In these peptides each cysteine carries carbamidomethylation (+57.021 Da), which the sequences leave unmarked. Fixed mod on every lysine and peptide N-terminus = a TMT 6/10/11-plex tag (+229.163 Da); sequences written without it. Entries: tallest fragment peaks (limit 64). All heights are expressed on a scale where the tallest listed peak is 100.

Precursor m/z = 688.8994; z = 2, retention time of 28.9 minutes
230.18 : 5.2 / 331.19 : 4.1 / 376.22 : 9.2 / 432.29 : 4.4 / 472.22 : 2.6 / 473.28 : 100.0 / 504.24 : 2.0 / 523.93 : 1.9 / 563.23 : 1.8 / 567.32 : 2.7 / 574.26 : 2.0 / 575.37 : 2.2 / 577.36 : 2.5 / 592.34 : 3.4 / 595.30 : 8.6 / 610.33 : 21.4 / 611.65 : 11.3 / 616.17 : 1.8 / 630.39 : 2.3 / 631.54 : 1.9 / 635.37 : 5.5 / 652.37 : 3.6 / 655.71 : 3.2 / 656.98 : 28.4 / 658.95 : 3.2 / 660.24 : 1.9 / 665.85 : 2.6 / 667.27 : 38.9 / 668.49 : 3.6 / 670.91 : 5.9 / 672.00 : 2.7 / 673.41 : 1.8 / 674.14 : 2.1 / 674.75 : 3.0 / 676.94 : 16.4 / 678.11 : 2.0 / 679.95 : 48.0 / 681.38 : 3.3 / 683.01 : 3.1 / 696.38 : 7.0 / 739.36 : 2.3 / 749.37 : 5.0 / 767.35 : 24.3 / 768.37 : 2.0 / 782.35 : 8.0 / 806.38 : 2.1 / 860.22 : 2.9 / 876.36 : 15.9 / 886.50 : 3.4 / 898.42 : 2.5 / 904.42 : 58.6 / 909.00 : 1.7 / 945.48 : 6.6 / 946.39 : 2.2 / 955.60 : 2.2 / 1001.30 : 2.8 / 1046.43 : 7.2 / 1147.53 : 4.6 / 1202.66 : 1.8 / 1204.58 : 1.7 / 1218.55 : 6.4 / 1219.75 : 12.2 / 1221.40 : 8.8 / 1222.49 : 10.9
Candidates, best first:
* TTYTAHPK (near certain)
Calculated mass: 1375.7865 Da
Precursor mass error: -1.7 ppm
Backbone bonds with an ion: 7 of 7
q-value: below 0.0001
Taxon: Mus musculus
Neutral mass: 1375.784 Da
Peaks accounted for:
230.18 : 5.2 "?" / 331.19 : 4.1 "b1" / 376.22 : 9.2 "y1" / 432.29 : 4.4 "b2" / 472.22 : 2.6 "?" / 473.28 : 100.0 "y2" / 504.24 : 2.0 "?" / 523.93 : 1.9 "?" / 563.23 : 1.8 "?" / 567.32 : 2.7 "a3" / 574.26 : 2.0 "?" / 575.37 : 2.2 "?" / 577.36 : 2.5 "b3-H2O" / 592.34 : 3.4 "y3-H2O" / 595.30 : 8.6 "b3" / 610.33 : 21.4 "y3" / 611.65 : 11.3 "?" / 616.17 : 1.8 "?" / 630.39 : 2.3 "?" / 631.54 : 1.9 "?" / 635.37 : 5.5 "?" / 652.37 : 3.6 "?" / 655.71 : 3.2 "?" / 656.98 : 28.4 "?" / 658.95 : 3.2 "?" / 660.24 : 1.9 "?" / 665.85 : 2.6 "?" / 667.27 : 38.9 "?" / 668.49 : 3.6 "?" / 670.91 : 5.9 "?" / 672.00 : 2.7 "?" / 673.41 : 1.8 "?" / 674.14 : 2.1 "?" / 674.75 : 3.0 "?" / 676.94 : 16.4 "?" / 678.11 : 2.0 "?" / 679.95 : 48.0 "prec-H2O++" / 681.38 : 3.3 "y4" / 683.01 : 3.1 "?" / 696.38 : 7.0 "b4" / 739.36 : 2.3 "a5" / 749.37 : 5.0 "b5-H2O" / 767.35 : 24.3 "b5" / 768.37 : 2.0 "b5 isotope" / 782.35 : 8.0 "y5" / 806.38 : 2.1 "?" / 860.22 : 2.9 "?" / 876.36 : 15.9 "a6" / 886.50 : 3.4 "b6-H2O" / 898.42 : 2.5 "?" / 904.42 : 58.6 "b6" / 909.00 : 1.7 "?" / 945.48 : 6.6 "y6" / 946.39 : 2.2 "y6 isotope" / 955.60 : 2.2 "?" / 1001.30 : 2.8 "?" / 1046.43 : 7.2 "y7" / 1147.53 : 4.6 "?" / 1202.66 : 1.8 "?" / 1204.58 : 1.7 "?" / 1218.55 : 6.4 "?" / 1219.75 : 12.2 "?" / 1221.40 : 8.8 "?" / 1222.49 : 10.9 "?"

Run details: Sample from Mus musculus. Conditions of this sample: strain: C57BL/6J background; material: hippocampus; time: postnatal day 20; extract: total proteome (phospho-enrichment flow-through), high-pH reversed-phase fraction; tmt mix: 5 control and 5 Ndr1/2 double knockout hippocampi; fraction: high-pH fraction 4. Protein cleavage by trypsin. Instrument: Orbitrap Eclipse, CID. MS2 resolution: low (0.5 m/z tolerance).